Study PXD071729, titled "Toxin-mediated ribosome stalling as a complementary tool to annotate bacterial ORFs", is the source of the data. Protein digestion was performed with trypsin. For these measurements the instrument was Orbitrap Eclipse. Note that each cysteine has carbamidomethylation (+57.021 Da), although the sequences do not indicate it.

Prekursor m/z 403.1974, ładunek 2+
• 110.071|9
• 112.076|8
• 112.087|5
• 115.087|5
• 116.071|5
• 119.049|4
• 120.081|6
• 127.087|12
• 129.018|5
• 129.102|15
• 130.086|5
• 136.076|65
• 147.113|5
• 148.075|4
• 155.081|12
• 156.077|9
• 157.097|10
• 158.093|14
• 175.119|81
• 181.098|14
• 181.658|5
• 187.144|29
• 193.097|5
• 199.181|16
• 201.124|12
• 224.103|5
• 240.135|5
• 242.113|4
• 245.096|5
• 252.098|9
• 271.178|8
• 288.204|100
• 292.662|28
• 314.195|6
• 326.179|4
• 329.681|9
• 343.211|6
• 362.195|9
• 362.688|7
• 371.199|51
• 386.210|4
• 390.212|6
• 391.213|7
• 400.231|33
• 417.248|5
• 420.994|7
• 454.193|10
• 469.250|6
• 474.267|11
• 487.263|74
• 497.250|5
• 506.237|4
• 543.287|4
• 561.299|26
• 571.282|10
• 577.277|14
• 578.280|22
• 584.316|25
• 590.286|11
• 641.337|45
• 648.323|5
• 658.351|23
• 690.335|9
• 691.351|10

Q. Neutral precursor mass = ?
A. 804.380 Da, which is the difference m/z − 1.00728 multiplied by 2.

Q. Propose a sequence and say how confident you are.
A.
  M(ox)PSGEIR [0.99]

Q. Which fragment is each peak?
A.
  288.204 y2
  175.119 y1
  371.199 parent-CH4SO(2+)
  561.299 y5
  658.351 y6
  181.098 b2-CH4SO
  158.093 y1-NH3
  474.267 y4
  454.193 b5-CH4SO
  329.681 y6(2+)
  271.178 y2-NH3
  417.248 y3
  245.096 b2
  224.103 internal PSG-H2O
  112.087 immonium R-NH3
  543.287 y5-H2O
  242.113 internal PSG
Probable co-eluting peptide: YGPSGPAR/2 at m/z 402.70, with y3 343.211, y4 400.231, y5 487.263, y6 584.316, y7 641.337